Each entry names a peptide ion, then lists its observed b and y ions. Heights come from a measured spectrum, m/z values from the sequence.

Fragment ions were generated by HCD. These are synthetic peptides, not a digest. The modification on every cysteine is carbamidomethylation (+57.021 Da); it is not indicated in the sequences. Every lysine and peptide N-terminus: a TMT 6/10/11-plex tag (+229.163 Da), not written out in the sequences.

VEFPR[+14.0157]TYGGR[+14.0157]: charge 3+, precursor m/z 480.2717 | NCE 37
- 189.135 | 29 [y1+]
- 233.624 | 4 [y4++]
- 246.156 | 5 [y2+]
- 303.178 | 36 [y3+]
- 329.239 | 23 [b1+]
- 369.206 | 2 [y6++]
- 417.733 | 11 [y7++]
- 436.763 | 8 [b5++]
- 458.281 | 100 [b2+]
- 466.241 | 47 [y4+]
- 487.287 | 3 [b6++]
- 491.267 | 57 [y8++]
- 555.788 | 21 [y9++]
- 567.289 | 65 [y5+]
- 568.819 | 3 [b7++]
- 597.329 | 8 [b8++]
- 605.350 | 82 [b3+]
- 625.840 | 15 [b9++]
- 702.402 | 3 [b4+]

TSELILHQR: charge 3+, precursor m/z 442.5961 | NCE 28
- 175.119 | 9 [y1+]
- 220.622 | 24 [y3++]
- 277.164 | 25 [y4++]
- 303.178 | 19 [y2+]
- 331.218 | 2 [b1+]
- 333.706 | 10 [y5++]
- 390.248 | 7 [y6++]
- 418.250 | 7 [b2+]
- 440.236 | 87 [y3+]
- 512.305 | 2 [b7++]
- 547.292 | 72 [b3+]
- 553.320 | 92 [y4+]
- 576.335 | 1 [b8++]
- 660.377 | 100 [b4+]
- 666.405 | 22 [y5+]
- 773.461 | 39 [b5+]
- 779.489 | 3 [y6+]
- 886.545 | 7 [b6+]

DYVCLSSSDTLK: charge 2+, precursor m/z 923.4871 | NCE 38
- 345.197 | 100 [b1+]
- 376.276 | 77 [y1+]
- 489.360 | 22 [y2+]
- 508.260 | 81 [b2+]
- 590.407 | 61 [y3+]
- 607.329 | 52 [b3+]
- 705.434 | 9 [y4+]
- 767.360 | 42 [b4+]
- 792.466 | 11 [y5+]
- 879.498 | 14 [y6+]
- 880.444 | 18 [b5+]
- 966.531 | 23 [y7+]
- 967.476 | 14 [b6+]
- 1054.508 | 4 [b7+]
- 1079.615 | 10 [y8+]
- 1141.540 | 2 [b8+]
- 1239.645 | 14 [y9+]
- 1256.567 | 17 [b9+]
- 1338.714 | 5 [y10+]
- 1357.614 | 4 [b10+]
- 1470.698 | 2 [b11+]
- 1501.777 | 4 [y11+]

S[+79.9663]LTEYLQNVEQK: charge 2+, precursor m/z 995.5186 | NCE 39
- 376.276 | 100 [y1+]
- 397.169 | 26 [b1+]
- 504.334 | 54 [y2+]
- 633.377 | 45 [y3+]
- 732.445 | 19 [y4+]
- 740.343 | 6 [b4+]
- 846.488 | 26 [y5+]
- 903.406 | 7 [b5+]
- 974.547 | 16 [y6+]
- 1016.490 | 3 [b6+]
- 1087.631 | 10 [y7+]
- 1250.694 | 7 [y8+]
- 1379.737 | 3 [y9+]
- 1480.785 | 3 [y10+]